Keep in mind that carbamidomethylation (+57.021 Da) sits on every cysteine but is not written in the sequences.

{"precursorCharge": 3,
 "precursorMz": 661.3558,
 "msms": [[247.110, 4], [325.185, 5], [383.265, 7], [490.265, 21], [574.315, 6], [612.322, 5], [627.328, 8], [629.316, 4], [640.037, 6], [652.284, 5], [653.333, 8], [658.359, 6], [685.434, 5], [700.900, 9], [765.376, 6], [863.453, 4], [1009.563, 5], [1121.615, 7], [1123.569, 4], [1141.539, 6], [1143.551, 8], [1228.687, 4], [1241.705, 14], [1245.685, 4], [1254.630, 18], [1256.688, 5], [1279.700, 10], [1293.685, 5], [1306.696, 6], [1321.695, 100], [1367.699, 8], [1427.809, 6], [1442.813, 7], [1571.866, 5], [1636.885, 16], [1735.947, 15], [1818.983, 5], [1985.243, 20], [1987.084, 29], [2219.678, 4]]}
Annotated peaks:
- y5+, 490.265
- y6+, 627.328
- y8+, 863.453
- y10+, 1141.539
- y11+, 1254.630
- y12+, 1367.699
- y15+, 1636.885
- y16+, 1735.947
- b2+, 247.110
- b11+, 1256.688
- y17-CH4SO+, 1818.983
- b14-H2O+, 1571.866
- int. PVGA, 325.185
- int. GVII, 383.265
Leading candidate: VM(+15.99)VGVIILYDHVHPVGAF (confidence 99%)
Mods: oxidation on M2 | Formula: C94H144N22O23S | Monoisotopic mass: 1981.0495 Da | Mass error: -2.0 ppm | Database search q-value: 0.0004 | Observed mass: 1981.046 Da

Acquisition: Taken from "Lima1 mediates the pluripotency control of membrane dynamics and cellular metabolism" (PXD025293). The sample was obtained from Mus musculus. The sample: treatment: proximity-dependent biotinylation of Lima1 interactors; extract: anti-biotin antibody enrichment of biotinylated peptides. The digestion used trypsin. The mass spectrometer was timsTOF Pro. These are deconvoluted peaks, so an ion of higher charge, the precursor included, can appear at its 1+ m/z.